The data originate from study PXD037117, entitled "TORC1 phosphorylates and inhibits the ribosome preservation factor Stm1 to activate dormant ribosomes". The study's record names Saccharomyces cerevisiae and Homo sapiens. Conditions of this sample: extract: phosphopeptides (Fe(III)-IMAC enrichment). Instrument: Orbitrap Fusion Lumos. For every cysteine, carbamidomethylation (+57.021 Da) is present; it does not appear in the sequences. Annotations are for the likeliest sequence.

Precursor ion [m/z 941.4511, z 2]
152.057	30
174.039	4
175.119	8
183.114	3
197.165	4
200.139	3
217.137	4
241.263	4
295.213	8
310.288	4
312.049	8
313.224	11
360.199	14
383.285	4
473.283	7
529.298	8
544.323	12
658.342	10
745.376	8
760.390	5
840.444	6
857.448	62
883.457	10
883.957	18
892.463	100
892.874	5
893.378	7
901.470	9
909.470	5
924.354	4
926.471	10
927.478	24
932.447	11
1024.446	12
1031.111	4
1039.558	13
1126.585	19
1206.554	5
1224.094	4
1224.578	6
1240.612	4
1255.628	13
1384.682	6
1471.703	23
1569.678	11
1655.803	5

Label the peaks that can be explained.
y1 (175.119); y3 (360.199); y4 (473.283); y5 (544.323); y7 (760.390); y8 (857.448); y9 (1024.446); y14 (1569.678); b2 (200.139); b3 (313.224); b5 (529.298); b6 (658.342); b7 (745.376); y9-H3PO4 (926.471); y10-H3PO4 (1039.558); y11-H3PO4 (1126.585); y11-H2O (1206.554); y12-H3PO4 (1255.628); y13-H3PO4 (1384.682); y14-H3PO4 (1471.703); b2-NH3 (183.114); b3-H2O (295.213); b8-H2O (840.444); b9-H3PO4 (927.478); b12-H3PO4 (1240.612); prec-H3PO4++ (892.463); prec-H2O++ (932.447)

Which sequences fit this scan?
KAISEESLS(ph)PSEAIANR (firm)

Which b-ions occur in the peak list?
b2, b3, b5, b6 and b7.

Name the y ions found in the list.
y1, y3, y4, y5, y7, y8, y9 and y14.

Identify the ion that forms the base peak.
m/z 892.463: prec-H3PO4++, the whole peptide after loss of phosphoric acid.